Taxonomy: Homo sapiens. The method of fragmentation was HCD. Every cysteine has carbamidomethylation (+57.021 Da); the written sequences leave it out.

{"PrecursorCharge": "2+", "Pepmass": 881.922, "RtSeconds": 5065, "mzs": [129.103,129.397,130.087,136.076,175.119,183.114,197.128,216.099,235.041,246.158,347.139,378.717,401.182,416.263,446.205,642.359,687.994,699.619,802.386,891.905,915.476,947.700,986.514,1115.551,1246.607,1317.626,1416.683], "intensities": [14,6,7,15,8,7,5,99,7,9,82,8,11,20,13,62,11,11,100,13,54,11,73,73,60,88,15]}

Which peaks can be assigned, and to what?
{"y7": 802.386, "b2": 216.099, "y12": 1317.626, "b3": 347.139, "y9": 986.514, "y10": 1115.551, "y6": 642.359, "y11": 1246.607, "y8": 915.476, "y4": 416.263, "y13": 1416.683, "b4": 446.205, "y2": 246.158, "y1": 175.119}

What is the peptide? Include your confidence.
TNMVAMEAICPEGIAR
Assignment confidence: confident
Lower-ranked matches: none

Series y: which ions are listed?
y1, y2, y4, y6, y7, y8, y9, y10, y11, y12 and y13.

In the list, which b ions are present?
b2, b3 and b4.

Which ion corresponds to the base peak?
Assignment for m/z 802.386: y7, i.e. the last 7 residues (CPEGIAR), charge 1+.